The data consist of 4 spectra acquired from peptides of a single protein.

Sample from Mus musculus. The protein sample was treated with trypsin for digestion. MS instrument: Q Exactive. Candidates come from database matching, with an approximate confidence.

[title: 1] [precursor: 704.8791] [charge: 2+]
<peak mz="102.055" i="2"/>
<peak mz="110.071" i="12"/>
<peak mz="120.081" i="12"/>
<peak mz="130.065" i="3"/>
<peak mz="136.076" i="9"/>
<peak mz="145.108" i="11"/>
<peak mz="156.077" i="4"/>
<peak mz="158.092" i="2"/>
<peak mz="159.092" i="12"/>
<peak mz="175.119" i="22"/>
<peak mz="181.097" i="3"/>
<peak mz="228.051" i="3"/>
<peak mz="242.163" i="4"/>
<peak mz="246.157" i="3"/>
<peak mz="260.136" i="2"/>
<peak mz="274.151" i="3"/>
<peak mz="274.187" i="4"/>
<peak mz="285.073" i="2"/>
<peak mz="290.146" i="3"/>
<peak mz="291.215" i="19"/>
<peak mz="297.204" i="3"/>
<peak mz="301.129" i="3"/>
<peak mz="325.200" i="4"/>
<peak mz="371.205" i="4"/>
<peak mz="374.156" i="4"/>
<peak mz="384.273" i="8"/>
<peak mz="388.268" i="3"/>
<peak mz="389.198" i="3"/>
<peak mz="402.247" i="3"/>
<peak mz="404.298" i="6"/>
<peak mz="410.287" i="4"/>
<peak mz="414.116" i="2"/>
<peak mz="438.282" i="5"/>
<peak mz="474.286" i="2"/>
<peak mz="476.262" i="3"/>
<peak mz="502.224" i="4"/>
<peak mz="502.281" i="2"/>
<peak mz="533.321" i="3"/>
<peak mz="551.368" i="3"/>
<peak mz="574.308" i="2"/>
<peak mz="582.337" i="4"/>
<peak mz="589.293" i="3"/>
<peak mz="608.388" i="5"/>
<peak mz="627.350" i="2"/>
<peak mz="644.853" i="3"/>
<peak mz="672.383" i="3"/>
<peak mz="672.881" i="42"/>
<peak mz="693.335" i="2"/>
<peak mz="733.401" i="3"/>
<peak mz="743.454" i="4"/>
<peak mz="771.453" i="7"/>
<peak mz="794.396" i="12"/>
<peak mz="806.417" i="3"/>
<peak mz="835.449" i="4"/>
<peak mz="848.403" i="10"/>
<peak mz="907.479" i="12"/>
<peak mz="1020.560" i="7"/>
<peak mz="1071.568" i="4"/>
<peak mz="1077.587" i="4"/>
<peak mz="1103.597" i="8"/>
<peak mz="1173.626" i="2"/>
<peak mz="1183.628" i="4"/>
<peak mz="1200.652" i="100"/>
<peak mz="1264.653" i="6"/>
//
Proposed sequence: (+144.10)-PM(+15.99)ILGYWNVR
Probability correct: 99%
Could also be: none close
What each peak is: 136.076 is imm Y, 145.108 is tag ion, 158.092 is y1-NH3, 159.092 is imm W, 175.119 is y1, 242.163 is b1, 274.187 is y2, 325.200 is b2-CH4SO, 371.205 is y3-NH3, 389.198 is b2, 438.282 is b3-CH4SO, 474.286 is a3, 502.281 is b3, 551.368 is b4-CH4SO, 574.308 is y4, 608.388 is b5-CH4SO, 672.383 is b5, 672.881 is parent-CH4SO²⁺, 771.453 is b6-CH4SO, 794.396 is y6, 835.449 is b6, 907.479 is y7, 1020.560 is y8, 1071.568 is b8-CH4SO, 1103.597 is y9-CH4SO

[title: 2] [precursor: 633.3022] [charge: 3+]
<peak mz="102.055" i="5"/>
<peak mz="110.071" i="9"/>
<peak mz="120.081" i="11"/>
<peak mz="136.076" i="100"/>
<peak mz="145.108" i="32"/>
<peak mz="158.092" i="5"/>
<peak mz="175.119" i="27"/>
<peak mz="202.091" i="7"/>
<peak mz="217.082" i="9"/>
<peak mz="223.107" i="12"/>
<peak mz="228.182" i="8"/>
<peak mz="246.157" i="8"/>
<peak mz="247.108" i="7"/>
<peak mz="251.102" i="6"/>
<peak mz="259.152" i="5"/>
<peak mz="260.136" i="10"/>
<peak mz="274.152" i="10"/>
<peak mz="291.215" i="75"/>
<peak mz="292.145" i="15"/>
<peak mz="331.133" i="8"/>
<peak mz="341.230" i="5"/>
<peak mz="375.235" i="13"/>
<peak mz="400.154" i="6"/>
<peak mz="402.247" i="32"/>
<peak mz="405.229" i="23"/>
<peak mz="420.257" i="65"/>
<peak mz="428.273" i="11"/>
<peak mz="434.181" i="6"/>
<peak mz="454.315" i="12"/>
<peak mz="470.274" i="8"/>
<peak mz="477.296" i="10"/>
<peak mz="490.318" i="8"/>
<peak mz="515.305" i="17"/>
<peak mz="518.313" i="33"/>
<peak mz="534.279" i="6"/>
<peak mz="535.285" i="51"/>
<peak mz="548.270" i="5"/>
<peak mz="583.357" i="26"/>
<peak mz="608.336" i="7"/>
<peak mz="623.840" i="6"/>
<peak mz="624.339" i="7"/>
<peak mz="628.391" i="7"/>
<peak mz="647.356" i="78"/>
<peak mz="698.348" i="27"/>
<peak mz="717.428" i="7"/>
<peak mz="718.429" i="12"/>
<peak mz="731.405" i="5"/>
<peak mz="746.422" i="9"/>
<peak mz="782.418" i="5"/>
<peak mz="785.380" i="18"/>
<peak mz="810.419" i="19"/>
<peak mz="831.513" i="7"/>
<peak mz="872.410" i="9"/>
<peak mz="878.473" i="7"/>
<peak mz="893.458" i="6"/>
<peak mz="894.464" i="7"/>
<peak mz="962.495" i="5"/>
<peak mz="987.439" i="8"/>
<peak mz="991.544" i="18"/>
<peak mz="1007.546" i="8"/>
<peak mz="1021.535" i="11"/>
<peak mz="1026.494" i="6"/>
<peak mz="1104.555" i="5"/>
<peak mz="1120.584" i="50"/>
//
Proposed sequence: (+144.10)-M(+15.99)LLEYTDSSYDEK(+144.10)
Probability correct: 99%
Could also be: none close
What each peak is: 102.055 is imm E, 136.076 is imm Y, 145.108 is tag ion, 217.082 is internal TD, 223.107 is internal SY-CO, 251.102 is internal SY, 291.215 is y1, 292.145 is b1, 341.230 is b2-CH4SO, 402.247 is y2-H2O, 405.229 is b2, 420.257 is y2, 454.315 is b3-CH4SO, 490.318 is a3, 518.313 is b3, 535.285 is y3, 583.357 is b4-CH4SO, 647.356 is b4, 698.348 is y4, 746.422 is b5-CH4SO, 785.380 is y5, 810.419 is b5, 872.410 is y6, 893.458 is b6-H2O, 962.495 is b7-CH4SO, 987.439 is y7, 1026.494 is b7

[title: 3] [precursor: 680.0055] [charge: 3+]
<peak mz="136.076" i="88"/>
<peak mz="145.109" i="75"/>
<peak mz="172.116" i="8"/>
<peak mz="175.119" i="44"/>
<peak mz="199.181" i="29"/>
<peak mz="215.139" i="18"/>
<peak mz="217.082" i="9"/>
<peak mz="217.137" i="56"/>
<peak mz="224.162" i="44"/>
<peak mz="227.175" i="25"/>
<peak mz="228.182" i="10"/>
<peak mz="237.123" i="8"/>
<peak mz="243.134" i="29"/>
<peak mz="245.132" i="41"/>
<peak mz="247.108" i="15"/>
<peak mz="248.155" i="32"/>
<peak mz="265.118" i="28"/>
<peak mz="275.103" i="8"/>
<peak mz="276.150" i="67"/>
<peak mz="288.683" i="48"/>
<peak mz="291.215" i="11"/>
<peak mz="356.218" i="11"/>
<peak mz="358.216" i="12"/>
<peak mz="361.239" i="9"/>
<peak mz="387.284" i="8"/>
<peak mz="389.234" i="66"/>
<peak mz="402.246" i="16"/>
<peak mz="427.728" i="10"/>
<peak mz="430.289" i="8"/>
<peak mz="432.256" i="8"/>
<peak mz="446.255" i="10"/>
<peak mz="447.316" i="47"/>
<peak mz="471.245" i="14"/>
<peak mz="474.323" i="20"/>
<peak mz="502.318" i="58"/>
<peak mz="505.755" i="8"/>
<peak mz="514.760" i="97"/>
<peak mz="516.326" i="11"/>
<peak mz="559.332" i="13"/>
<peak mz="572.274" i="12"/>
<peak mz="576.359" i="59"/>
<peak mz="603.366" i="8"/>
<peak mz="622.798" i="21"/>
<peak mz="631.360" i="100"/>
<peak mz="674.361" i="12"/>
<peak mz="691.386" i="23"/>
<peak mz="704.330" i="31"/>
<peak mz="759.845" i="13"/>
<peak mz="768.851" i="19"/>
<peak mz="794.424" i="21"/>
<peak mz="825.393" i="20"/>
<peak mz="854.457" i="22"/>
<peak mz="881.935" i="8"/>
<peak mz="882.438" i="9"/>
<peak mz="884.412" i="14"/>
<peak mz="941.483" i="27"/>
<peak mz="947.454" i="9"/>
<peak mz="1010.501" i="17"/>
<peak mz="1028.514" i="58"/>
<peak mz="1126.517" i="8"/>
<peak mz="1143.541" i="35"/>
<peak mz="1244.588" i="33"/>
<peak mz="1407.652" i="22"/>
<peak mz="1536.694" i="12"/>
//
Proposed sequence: (+144.10)-MLLEYTDSSYDEK(+144.10)R
Probability correct: 99%
Could also be: none close
What each peak is: 136.076 is imm Y, 145.109 is tag ion, 175.119 is y1, 199.181 is internal LL-CO, 215.139 is internal LE-CO, 217.082 is internal TD, 224.162 is y2²⁺, 227.175 is internal LL, 237.123 is internal YT-CO, 243.134 is internal LE, 247.108 is internal YT-H2O, 248.155 is a1, 265.118 is internal YT, 276.150 is b1, 288.683 is y3²⁺, 356.218 is internal LLE, 361.239 is a2, 389.234 is b2, 402.246 is internal EK(+144.10), 427.728 is y5²⁺, 430.289 is y2-NH3, 447.316 is y2, 471.245 is y6²⁺, 474.323 is a3, 502.318 is b3, 505.755 is y7-H2O²⁺, 514.760 is y7²⁺, 559.332 is y3-NH3, 572.274 is y8²⁺, 576.359 is y3, 603.366 is a4, 622.798 is y9²⁺, 631.360 is b4, 674.361 is y4-NH3, 691.386 is y4, 704.330 is y10²⁺, 759.845 is y11-H2O²⁺, 768.851 is y11²⁺, 794.424 is b5, 825.393 is y12²⁺, 854.457 is y5, 881.935 is y13²⁺, 882.438 is y13²⁺ isotope, 941.483 is y6, 1010.501 is b7, 1028.514 is y7, 1126.517 is y8-NH3, 1143.541 is y8, 1244.588 is y9, 1407.652 is y10, 1536.694 is y11

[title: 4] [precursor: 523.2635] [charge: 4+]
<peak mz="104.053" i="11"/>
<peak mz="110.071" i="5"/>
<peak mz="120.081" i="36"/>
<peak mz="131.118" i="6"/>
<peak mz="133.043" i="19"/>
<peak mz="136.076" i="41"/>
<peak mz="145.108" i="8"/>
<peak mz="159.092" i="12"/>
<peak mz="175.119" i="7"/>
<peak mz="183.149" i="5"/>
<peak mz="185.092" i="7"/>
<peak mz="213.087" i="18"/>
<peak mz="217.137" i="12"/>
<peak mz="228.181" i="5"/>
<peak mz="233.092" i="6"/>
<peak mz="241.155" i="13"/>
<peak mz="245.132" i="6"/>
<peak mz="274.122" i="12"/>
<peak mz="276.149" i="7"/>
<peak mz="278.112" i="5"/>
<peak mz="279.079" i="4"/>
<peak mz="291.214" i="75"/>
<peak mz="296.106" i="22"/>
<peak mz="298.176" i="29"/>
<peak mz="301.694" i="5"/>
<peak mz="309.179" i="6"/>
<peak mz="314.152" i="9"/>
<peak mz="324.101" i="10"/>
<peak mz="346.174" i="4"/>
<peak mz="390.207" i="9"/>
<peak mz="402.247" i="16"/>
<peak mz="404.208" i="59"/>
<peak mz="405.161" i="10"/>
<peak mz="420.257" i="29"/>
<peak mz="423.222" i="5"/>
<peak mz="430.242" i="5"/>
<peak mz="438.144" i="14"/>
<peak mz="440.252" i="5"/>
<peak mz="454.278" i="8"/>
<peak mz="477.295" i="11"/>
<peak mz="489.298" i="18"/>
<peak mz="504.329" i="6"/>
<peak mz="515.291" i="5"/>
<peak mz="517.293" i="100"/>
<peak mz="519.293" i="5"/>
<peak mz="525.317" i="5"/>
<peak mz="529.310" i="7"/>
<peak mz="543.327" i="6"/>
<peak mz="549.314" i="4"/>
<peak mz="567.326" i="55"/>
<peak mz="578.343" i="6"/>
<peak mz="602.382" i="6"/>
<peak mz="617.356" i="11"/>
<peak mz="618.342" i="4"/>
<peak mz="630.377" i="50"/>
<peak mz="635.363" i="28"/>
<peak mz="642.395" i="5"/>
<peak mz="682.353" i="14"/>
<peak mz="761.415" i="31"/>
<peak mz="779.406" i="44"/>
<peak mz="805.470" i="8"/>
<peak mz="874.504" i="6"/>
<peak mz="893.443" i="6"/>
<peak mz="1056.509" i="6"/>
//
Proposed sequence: (+144.10)-MQLIMLC(+57.02)YNPDFEK(+144.10)
Probability correct: 99%
Could also be: none close
What each peak is: 104.053 is imm M, 120.081 is imm F, 133.043 is imm C(cam), 136.076 is imm Y, 145.108 is tag ion, 185.092 is internal PD-CO, 213.087 is internal PD, 217.137 is internal IM-CO, 245.132 is internal IM, 274.122 is internal LC(+57.02), 276.149 is b1, 278.112 is internal YN, 291.214 is y1, 296.106 is internal C(+57.02)Y-CO, 324.101 is internal C(+57.02)Y, 390.207 is y5²⁺, 402.247 is y2-H2O, 404.208 is b2, 405.161 is internal MLC(+57.02), 420.257 is y2, 438.144 is internal C(+57.02)YN, 489.298 is a3, 517.293 is b3, 549.314 is y3-H2O, 567.326 is y3, 602.382 is a4, 630.377 is b4, 682.353 is y4, 761.415 is b5, 779.406 is y5, 874.504 is b6, 893.443 is y6, 1056.509 is y7

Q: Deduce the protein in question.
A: Glutathione S-transferase Mu 1 (Gstm1, P10649).

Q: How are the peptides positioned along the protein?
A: PMILGYWNVR (2-11), MLLEYTDSSYDEK (19-31), MLLEYTDSSYDEKR (19-32), MQLIMLCYNPDFEK (109-122).

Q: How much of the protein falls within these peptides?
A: 38 of 218 residues, which is 17%.